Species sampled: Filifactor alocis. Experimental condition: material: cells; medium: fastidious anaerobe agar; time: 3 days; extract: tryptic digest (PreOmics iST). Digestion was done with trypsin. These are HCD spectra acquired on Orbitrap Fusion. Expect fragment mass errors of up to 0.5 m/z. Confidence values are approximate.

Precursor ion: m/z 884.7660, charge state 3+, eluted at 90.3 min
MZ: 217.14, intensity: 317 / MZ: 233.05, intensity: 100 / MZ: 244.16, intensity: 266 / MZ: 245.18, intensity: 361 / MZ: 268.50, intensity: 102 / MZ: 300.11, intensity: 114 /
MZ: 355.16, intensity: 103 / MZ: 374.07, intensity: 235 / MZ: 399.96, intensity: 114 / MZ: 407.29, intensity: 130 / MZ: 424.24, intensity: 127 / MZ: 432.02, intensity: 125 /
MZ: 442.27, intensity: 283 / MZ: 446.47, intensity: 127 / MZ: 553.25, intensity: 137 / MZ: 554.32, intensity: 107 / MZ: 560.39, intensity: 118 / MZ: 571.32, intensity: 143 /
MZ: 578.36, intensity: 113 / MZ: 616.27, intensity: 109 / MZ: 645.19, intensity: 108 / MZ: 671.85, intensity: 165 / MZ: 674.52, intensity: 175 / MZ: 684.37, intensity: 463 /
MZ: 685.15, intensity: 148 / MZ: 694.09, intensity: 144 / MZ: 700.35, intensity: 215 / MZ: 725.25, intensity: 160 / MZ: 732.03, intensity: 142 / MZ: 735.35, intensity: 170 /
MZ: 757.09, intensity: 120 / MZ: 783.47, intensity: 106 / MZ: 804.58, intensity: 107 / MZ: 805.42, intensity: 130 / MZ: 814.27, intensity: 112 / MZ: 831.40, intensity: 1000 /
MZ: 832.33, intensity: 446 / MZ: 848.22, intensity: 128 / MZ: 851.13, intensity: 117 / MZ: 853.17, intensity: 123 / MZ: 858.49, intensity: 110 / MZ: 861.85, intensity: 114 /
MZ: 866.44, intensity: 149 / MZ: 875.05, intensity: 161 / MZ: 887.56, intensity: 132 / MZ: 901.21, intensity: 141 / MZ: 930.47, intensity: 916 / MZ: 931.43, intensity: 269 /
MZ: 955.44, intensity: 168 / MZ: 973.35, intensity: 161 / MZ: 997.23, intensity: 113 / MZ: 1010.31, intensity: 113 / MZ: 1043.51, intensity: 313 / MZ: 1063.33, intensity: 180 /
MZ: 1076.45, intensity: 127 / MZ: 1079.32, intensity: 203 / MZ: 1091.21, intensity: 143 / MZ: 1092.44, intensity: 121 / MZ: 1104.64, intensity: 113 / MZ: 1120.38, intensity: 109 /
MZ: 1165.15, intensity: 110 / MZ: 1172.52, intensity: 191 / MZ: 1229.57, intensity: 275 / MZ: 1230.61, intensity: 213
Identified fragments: 244.16 is y2 | 442.27 is y4 | 571.32 is y5 | 684.37 is y6 | 831.40 is y7 | 930.47 is y8 | 1043.51 is y9 | 1172.52 is y10 | 1229.57 is y11 | 245.18 is b2 | 374.07 is b3 | 1120.38 is b10 | 805.42 is b15++ | 861.85 is b16++ | 424.24 is y4-H2O | 553.25 is y5-H2O | 973.35 is b9-H2O | 217.14 is a2 | 832.33 is y7 M+1 | 1230.61 is y11 M+1
Candidate: MLEMANTEAETTTGEIVFIEPTPK (99%)
Modifications: none; Chemical formula: C115H186N26O41S2; Backbone bonds with an ion: 12 of 23; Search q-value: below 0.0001; Stretches of unproven order: M1-L2, M4-E10, P21-T22, P23-K24